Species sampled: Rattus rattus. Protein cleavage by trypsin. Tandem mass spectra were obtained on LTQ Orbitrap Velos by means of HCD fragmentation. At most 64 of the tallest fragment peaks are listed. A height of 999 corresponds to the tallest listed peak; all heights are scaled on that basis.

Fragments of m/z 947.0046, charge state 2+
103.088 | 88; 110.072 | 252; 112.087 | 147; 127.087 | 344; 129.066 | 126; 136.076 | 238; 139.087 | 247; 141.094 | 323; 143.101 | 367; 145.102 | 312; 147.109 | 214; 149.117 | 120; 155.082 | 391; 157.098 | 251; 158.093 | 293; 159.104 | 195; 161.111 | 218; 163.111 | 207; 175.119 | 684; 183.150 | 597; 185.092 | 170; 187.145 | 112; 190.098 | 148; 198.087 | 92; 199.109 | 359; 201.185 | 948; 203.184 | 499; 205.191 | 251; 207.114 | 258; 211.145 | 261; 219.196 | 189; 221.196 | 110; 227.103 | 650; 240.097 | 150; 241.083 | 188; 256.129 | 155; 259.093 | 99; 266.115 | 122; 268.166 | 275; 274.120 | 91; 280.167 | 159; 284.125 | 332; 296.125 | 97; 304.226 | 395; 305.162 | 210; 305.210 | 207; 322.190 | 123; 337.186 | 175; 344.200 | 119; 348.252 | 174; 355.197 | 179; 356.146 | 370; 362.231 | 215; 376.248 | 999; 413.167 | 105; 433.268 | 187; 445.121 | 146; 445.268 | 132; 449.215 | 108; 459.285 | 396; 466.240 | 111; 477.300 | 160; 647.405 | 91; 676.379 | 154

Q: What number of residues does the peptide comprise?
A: It has 15 residues.

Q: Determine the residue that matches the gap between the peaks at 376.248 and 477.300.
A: Between the peaks lies a gap of 101.052, matching threonine (T), for which the residue mass is 101.048.

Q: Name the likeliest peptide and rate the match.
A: [iTRAQ8plex]-ATLGPEEQSPLGSFR
ID confidence: near certain, 99%

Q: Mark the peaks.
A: 175.119 is y1+; 322.190 is y2+; 466.240 is y4+; 676.379 is y6+; 376.248 is b1+; 477.300 is b2+; 647.405 is b4+; 158.093 is y1-NH3+; 305.162 is y2-NH3+; 449.215 is y4-NH3+; 459.285 is b2-H2O+; 348.252 is a1+; 266.115 is int(GPE-H2O); 268.166 is int(LGP); 284.125 is int(GPE); 355.197 is int(SPLG); 356.146 is int(PEE); 413.167 is int(GPEE); 112.087 is imm. R-NH3; 305.210 is whole tag